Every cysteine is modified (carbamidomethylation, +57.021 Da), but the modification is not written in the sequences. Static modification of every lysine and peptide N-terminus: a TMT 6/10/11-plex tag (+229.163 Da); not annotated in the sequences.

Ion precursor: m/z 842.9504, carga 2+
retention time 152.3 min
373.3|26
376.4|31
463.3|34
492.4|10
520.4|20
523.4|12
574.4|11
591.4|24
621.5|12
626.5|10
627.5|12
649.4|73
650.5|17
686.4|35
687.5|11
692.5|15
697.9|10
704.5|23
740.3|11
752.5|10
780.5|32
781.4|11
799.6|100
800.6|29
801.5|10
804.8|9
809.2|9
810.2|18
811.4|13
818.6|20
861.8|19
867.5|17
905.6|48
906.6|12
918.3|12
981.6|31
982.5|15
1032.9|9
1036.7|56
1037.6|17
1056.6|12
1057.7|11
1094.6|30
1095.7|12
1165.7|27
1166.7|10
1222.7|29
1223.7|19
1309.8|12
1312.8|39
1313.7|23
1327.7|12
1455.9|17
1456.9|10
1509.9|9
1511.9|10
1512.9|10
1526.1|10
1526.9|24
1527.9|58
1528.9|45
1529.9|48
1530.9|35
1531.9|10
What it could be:
#1 E[+14.0157]FEMSNLQSK, fairly high, 90%
Modified residues: methylation on E1
Formula: C68[13C]8H123N15[15N]2O23S
Mass error: -2.7 ppm
Matched intensity: 53%
Bond coverage: 9 of 9
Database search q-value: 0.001
Ion assignments:
373.3|26 (b1)
376.4|31 (y1)
463.3|34 (y2)
492.4|10 (a2)
520.4|20 (b2)
523.4|12 (n/a)
574.4|11 (y3-NH3 or y8-H2O 2+)
591.4|24 (y3)
621.5|12 (a3)
626.5|10 (n/a)
627.5|12 (n/a)
649.4|73 (b3)
650.5|17 (b3 iso1)
686.4|35 (n/a)
687.5|11 (n/a)
692.5|15 (n/a)
697.9|10 (n/a)
704.5|23 (y4)
740.3|11 (n/a)
752.5|10 (a4)
780.5|32 (b4)
781.4|11 (b4 iso1)
799.6|100 (n/a)
800.6|29 (n/a)
801.5|10 (n/a)
804.8|9 (n/a)
809.2|9 (n/a)
810.2|18 (n/a)
811.4|13 (n/a)
818.6|20 (y5)
861.8|19 (n/a)
867.5|17 (b5)
905.6|48 (y6)
906.6|12 (y6 iso1)
918.3|12 (n/a)
981.6|31 (b6)
982.5|15 (b6 iso1)
1032.9|9 (n/a)
1036.7|56 (y7)
1037.6|17 (y7 iso1)
1056.6|12 (n/a)
1057.7|11 (n/a)
1094.6|30 (b7)
1095.7|12 (b7 iso1)
1165.7|27 (y8)
1166.7|10 (y8 iso1)
1222.7|29 (b8)
1223.7|19 (b8 iso1)
1309.8|12 (b9)
1312.8|39 (y9)
1313.7|23 (y9 iso1)
1327.7|12 (n/a)
1455.9|17 (n/a)
1456.9|10 (n/a)
1509.9|9 (n/a)
1511.9|10 (n/a)
1512.9|10 (n/a)
1526.1|10 (n/a)
1526.9|24 (n/a)
1527.9|58 (n/a)
1528.9|45 (n/a)
1529.9|48 (n/a)
1530.9|35 (n/a)
1531.9|10 (n/a)

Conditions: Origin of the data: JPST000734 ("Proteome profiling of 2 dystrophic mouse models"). This one is from Mus musculus. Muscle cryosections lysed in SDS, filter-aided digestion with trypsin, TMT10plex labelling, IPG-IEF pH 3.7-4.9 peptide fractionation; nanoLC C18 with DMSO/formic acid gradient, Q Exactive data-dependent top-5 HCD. Sample details: strain: C57BL/6 background; material: tibialis anterior muscle; health: mixed: healthy and Duchenne muscular dystrophy models; time: 16 weeks of age; multiplexed genotypes: wild type, mdx, mdx52 (3 mice each). Digestion protease: trypsin. Fragmentation was carried out by CID, with Q Exactive as the instrument. Fragment m/z values are accurate only to about 0.5.